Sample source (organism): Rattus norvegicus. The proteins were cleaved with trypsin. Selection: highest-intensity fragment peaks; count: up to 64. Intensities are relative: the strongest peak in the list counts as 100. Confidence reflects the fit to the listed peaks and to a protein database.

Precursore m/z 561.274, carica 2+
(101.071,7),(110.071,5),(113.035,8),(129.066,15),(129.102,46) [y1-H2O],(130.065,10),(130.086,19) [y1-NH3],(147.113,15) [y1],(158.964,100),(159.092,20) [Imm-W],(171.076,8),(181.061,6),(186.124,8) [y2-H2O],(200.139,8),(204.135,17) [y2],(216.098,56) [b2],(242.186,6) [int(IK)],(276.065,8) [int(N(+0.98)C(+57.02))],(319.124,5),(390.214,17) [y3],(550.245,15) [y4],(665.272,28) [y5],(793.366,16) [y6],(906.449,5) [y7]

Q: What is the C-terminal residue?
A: Lysine (K)

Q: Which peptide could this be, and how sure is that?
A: TNIKN(+0.98)C(+57.02)WGK (high)

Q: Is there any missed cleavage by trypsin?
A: It contains 1, located after K4.

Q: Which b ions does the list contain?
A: b2.

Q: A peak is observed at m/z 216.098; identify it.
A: Ion: b2. m/z: 216.098. Corresponds to the first 2 residues (TN), charge 1+.